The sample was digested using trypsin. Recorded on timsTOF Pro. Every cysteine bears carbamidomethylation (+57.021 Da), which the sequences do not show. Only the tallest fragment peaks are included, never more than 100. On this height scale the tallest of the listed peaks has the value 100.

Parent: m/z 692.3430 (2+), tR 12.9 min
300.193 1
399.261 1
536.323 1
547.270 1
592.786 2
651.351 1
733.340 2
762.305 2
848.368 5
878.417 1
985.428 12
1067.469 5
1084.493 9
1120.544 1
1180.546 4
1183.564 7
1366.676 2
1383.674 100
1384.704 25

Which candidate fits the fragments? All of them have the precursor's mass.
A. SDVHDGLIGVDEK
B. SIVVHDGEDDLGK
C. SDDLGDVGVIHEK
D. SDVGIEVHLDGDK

Candidate B, SIVVHDGEDDLGK. Ion types: b and y; matched: 1 for A, 12 for B, 0 for C and 1 for D.

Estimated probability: 0.99
Labelled peaks: precursor = 1383.674, y9 = 985.428, y10 = 1084.493, y11 = 1183.564, y8 = 848.368, b10 = 1067.469, b11 = 1180.546, y7 = 733.340, b6 = 651.351, b4 = 399.261, b3 = 300.193, y5 = 547.270, b5 = 536.323